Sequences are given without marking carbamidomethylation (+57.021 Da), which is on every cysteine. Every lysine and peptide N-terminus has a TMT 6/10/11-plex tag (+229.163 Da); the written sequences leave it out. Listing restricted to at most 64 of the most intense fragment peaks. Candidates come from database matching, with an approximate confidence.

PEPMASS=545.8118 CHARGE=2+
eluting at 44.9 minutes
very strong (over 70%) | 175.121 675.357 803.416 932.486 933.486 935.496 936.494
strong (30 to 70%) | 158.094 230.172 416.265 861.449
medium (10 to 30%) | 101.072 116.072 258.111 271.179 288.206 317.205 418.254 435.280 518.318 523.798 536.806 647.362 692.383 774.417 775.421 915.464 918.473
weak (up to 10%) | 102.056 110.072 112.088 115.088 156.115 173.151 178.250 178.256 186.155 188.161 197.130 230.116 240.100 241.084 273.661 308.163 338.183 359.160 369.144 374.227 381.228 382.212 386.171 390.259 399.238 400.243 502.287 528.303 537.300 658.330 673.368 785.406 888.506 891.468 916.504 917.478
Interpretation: STQEQLR, 0.95
Modified residues: only the fixed ones; Matched intensity: 51%; Bond coverage: 5 of 6; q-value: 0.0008; Species: Desulfitobacterium hafniense; Neutral mass: 1089.609 Da; Specificity: one end was not made by the enzyme; Order taken from the database: Q3-E4
Fragment ions: {"imm(Q)": 101.072, "imm(E)": 102.056, "imm(R-NH3)": 112.088, "y1-NH3": 158.094, "y1": 175.121, "intact tag": 230.172, "y2-NH3": 271.179, "y2": 288.206, "b1": 317.205, "int. TQE": 359.160, "int. QEQ": 386.171, "a2": 390.259, "y3-NH3": 399.238, "b2-H2O": 400.243, "y3": 416.265, "b2": 418.254, "a3": 518.318, "b3-H2O": 528.303, "precursor-H2O^2": 536.806, "precursor-NH3^2": 537.300, "a4": 647.362, "b4-NH3": 658.330, "y5": 673.368, "b4": 675.357, "y6": 774.417, "a5": 775.421, "b5-H2O": 785.406, "b5": 803.416, "a6": 888.506, "b6": 916.504}

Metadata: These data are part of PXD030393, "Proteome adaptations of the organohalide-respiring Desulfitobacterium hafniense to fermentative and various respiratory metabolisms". Sample origin: Desulfitobacterium hafniense DCB-2. Experimental condition: strain: DCB-2; material: cells; extract: OFF-Gel peptide fraction; fraction: 05. Proteins were subjected to digestion with trypsin. The mass spectrometer used was Orbitrap Fusion Lumos, with HCD as the fragmentation method.